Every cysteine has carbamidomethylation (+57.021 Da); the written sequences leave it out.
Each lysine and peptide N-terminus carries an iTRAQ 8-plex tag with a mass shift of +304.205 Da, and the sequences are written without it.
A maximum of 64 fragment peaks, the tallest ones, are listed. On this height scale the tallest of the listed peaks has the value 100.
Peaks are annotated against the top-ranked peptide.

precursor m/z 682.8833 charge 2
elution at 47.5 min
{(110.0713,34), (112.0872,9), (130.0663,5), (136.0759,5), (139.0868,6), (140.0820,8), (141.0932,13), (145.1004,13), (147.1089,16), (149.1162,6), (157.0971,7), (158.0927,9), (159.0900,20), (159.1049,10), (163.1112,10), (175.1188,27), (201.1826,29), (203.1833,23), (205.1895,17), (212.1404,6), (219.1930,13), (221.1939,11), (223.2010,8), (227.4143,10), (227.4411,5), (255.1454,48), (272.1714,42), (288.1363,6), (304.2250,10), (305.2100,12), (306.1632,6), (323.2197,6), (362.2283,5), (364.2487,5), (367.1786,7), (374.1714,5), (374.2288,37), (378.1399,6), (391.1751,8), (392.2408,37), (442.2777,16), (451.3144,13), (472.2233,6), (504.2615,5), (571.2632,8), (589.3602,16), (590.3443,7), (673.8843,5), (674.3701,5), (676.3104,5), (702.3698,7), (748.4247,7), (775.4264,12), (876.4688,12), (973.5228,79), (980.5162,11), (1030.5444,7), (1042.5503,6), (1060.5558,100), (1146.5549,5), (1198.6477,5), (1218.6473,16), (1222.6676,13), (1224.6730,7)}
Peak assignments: 175.12 = y1, 272.17 = y2, 442.28 = y4, 775.43 = y6, 876.47 = y7, 973.52 = y8, 392.24 = b1, 590.34 = b3, 980.52 = b6, 158.09 = y1-17, 255.15 = y2-17, 364.25 = a1, 673.88 = prec-18^2, 674.37 = prec-17^2, 391.18 = WFG internal, 504.26 = WFGI internal, 112.09 = immonium R-17, 159.09 = immonium W, 305.21 = whole tag
Ranking: {"SPTWFGIPR": "near certain, 99%"}
Modified residues: only the fixed ones
Formula: C58[13C]7H97N16[15N]O15
Calculated mass: 1363.7555 Da
Error: -2.5 ppm
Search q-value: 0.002
Observed mass: 1363.752 Da

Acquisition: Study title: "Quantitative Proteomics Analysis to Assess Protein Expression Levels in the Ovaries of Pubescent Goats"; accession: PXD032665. Source organism: Capra hircus. Recorded for this sample: strain: Anhui white goat; material: ovary; itraq mix: prepubertal and pubertal ovaries. Protease: trypsin. The data come from Q Exactive HF.